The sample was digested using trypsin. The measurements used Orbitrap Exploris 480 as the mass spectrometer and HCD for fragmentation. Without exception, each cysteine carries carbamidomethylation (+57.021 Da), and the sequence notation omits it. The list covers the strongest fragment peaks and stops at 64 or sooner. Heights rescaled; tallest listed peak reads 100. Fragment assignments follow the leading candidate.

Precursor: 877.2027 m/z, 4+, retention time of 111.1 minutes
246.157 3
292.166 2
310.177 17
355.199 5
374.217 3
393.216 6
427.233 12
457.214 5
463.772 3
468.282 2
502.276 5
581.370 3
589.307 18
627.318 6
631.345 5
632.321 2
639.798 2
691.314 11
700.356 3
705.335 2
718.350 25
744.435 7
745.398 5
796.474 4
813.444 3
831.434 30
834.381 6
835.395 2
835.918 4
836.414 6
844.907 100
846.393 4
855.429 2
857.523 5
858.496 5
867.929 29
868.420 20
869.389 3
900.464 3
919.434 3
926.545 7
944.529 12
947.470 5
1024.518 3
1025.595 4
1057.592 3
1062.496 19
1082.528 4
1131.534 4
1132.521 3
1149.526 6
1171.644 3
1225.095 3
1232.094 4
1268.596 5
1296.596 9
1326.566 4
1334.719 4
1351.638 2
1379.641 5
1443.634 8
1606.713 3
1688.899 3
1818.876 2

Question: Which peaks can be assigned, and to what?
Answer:
246.157  y2 +AR
374.217  y3 +Q
502.276  y4 +Q
589.307  y5 +S
718.350  y6 +E
831.434  y7 +L
1057.592  y9 +LL
1171.644  y10 +N
1334.719  y11 +Y
1688.899  y14 +PEK
1024.518  y17++ +TEE
1232.094  y22++
631.345  b6
744.435  b7 +L
857.523  b8 +L
1225.095  b23++
900.464  y15-H2O++
926.545  b9-H2O
1025.595  b10-H2O
355.199  int. PEK
468.282  int. PGLTV
581.370  int. PGLTVL

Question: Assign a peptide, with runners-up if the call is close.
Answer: YPGLTVLLSVGGDADTEEPEKYNLLLESQQAR, 0.99

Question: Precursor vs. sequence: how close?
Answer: Taking 877.1979 as the calculated m/z, the error equals +5.5 ppm.